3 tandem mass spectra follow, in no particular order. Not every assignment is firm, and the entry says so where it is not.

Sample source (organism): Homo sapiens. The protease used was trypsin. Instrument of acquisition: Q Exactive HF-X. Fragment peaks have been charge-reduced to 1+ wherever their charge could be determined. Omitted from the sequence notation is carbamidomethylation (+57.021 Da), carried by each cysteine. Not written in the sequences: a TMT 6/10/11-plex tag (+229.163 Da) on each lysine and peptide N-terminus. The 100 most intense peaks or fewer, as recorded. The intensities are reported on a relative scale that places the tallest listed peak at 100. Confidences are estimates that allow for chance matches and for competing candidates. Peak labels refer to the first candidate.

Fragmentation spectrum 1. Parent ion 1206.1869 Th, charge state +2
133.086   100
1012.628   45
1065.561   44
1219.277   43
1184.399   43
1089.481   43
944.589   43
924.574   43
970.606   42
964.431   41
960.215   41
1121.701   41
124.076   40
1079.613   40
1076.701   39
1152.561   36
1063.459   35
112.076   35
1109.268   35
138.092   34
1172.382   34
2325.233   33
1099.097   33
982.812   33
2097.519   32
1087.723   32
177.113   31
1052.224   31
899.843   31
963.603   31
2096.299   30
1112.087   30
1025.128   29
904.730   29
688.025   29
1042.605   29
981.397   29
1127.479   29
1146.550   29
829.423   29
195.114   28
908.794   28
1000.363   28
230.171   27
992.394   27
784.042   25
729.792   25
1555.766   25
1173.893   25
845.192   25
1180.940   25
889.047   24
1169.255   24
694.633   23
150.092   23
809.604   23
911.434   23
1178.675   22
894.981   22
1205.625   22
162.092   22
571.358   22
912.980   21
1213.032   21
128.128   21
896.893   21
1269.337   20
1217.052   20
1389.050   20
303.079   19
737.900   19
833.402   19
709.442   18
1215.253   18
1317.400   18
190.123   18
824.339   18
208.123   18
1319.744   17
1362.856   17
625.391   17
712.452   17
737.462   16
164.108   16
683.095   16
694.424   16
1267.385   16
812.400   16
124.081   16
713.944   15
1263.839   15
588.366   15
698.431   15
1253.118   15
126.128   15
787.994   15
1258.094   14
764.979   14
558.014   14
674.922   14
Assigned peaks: -
Call: no peptide assigned

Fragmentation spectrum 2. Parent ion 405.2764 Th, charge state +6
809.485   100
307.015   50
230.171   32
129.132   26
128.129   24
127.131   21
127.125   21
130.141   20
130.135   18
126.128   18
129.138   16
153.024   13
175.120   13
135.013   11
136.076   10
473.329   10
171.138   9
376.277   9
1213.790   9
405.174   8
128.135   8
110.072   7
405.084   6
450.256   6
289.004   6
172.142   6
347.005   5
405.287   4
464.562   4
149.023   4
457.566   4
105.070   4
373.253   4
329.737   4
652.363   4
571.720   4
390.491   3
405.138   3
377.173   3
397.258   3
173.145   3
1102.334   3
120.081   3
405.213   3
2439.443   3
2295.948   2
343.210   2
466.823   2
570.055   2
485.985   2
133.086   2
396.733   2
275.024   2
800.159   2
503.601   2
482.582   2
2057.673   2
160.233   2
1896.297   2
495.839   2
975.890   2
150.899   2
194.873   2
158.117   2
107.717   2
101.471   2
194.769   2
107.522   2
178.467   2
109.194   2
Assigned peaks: -
Call: not identified

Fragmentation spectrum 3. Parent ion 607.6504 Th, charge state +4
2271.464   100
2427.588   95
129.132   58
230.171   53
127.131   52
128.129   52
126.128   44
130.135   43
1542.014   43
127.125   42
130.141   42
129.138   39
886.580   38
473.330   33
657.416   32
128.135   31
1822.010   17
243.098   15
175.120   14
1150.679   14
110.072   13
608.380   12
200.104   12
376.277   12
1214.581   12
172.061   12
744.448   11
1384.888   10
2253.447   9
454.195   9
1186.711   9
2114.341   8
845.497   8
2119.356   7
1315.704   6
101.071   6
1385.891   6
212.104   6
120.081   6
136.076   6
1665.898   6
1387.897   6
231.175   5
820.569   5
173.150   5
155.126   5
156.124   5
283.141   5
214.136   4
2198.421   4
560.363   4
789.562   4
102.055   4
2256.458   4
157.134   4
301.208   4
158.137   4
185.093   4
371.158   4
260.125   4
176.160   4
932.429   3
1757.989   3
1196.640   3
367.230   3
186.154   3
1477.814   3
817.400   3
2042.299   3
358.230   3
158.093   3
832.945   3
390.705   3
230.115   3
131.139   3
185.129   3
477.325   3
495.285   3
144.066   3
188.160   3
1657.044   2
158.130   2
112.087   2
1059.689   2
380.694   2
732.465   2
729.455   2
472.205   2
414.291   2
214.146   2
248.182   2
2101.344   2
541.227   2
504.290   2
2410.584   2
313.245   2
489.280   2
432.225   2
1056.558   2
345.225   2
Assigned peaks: -
Call: unidentified